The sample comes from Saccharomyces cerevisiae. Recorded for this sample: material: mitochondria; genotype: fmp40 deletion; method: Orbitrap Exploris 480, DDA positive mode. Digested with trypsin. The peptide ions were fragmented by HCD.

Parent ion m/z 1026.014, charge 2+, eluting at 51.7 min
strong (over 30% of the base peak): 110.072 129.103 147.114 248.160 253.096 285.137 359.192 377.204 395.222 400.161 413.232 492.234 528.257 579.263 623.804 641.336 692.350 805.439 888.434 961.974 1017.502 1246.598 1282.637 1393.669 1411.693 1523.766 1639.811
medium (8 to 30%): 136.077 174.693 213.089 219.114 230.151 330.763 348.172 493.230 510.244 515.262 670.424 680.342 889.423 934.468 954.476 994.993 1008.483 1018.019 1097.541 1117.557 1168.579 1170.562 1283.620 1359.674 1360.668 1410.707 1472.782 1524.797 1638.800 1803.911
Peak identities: y1+ (147.114), y2+ (248.160), y3+ (377.204), y4+ (492.234), y5+ (579.263), y6+ (692.350), y7+ (805.439), y8+ (934.468), y9+ (1097.541), y10+ (1168.579), y11+ (1282.637), y12+ (1410.707), y13+ (1523.766), y14+ (1638.800), y15++ (888.434), y16++ (961.974), b3+ (413.232), b4+ (528.257), b5+ (641.336), b8+ (954.476), b9+ (1117.557), b10+ (1246.598), b10++ (623.804), b11+ (1359.674), b11++ (680.342), b12+ (1472.782), y1-H2O+ (129.103), y2-H2O+ (230.151), y3-H2O+ (359.192), y12-NH3+ (1393.669), b3-H2O+ (395.222), b4-H2O+ (510.244), precursor-NH3++ (1017.502), int HD (253.096), int FH (285.137), int FHD (400.161), immonium H (110.072), immonium Y (136.077), b11+ isotope (1360.668), y14+ isotope (1639.811)
Best candidate: KFHDLQNAYEILSDETK
Probability: 99%
PTMs: none; Monoisotopic mass: 2050.0007 Da; Share of listed intensity explained: 82%; Backbone bonds with an ion: 16 of 16; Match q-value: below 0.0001; Species: Saccharomyces cerevisiae; Measured neutral mass: 2050.013 Da